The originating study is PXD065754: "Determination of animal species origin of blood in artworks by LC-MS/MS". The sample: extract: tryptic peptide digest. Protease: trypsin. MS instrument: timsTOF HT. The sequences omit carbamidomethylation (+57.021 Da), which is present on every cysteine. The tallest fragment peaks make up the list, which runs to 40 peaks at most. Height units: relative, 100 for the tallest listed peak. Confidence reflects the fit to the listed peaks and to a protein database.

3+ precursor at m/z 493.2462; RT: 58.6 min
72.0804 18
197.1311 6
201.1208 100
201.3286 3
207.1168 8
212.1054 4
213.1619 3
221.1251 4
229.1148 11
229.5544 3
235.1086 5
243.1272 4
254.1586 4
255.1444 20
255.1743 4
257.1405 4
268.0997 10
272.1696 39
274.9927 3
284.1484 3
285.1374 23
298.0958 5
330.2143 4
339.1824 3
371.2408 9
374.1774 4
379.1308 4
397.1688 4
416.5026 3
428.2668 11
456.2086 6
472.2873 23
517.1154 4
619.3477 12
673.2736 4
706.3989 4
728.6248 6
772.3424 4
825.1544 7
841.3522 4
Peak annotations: 272.1696 -> y2+ +PR, 371.2408 -> y3+ +V, 472.2873 -> y4+ +T, 619.3477 -> y5+ +F, 706.3989 -> y6+ +S, 229.1148 -> b2+ +DL, 673.2736 -> b5+ +FHC, 772.3424 -> b6+ +V, 254.1586 -> y2-H2O+, 255.1444 -> y2-NH3+, 841.3522 -> b7-H2O+, 201.1208 -> a2+, 235.1086 -> int. SF, 298.0958 -> int. HC, 72.0804 -> Imm-V
Putative peptide: DLFHCVSFTVPR, near certain
Matched intensity: 65%; Bonds covered: 7 of 11; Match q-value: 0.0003; Source protein: Alpha-2-macroglobulin (A2M, A0ABI7YCN6); Residues: 71-82; Protein's organism: Felis catus; Neutral mass: 1476.717 Da